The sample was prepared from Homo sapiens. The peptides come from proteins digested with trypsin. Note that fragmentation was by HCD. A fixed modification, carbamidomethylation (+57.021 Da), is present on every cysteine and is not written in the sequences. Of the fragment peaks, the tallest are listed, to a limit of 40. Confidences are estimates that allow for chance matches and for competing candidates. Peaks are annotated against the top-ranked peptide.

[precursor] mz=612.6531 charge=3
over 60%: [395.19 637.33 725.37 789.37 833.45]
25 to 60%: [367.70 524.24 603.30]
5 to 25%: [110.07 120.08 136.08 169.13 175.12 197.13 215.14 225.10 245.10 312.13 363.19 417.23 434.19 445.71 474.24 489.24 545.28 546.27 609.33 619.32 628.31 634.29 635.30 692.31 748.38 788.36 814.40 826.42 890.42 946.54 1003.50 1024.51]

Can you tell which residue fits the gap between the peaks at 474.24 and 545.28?
That is a gap of 71.04, so it matches alanine (A) (residue mass 71.04).

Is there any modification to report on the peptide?
Yes, oxidation on M12.

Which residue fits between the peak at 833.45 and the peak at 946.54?
The residue matching the gap of 113.09 is leucine or isoleucine (L/I), residue mass 113.08.

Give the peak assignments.
  175.12 y1 +R
  474.24 y4 +GNQ
  545.28 y5 +A
  692.31 y6 +M[+15.9949]
  789.37 y7 +P
  395.19 y7^2+
  890.42 y8 +T
  445.71 y8^2+
  1003.50 y9 +I
  225.10 b2 +HS
  637.33 b6
  367.70 b7^2+ +P
  833.45 b8 +V
  946.54 b9 +I
  725.37 y7-64
  363.19 y7-64^2+
  826.42 y8-64
  619.32 b6-18
  609.33 a6
  169.13 PV-28 internal
  197.13 PV internal
  215.14 IT internal
  245.10 PM[+15.9949] internal
  110.07 imm H

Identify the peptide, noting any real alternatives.
HSEGLLPVITPM[+15.9949]AGNQR (99%)

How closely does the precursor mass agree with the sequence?
The theoretical value, m/z 612.6526, yields a relative error of +0.8 ppm.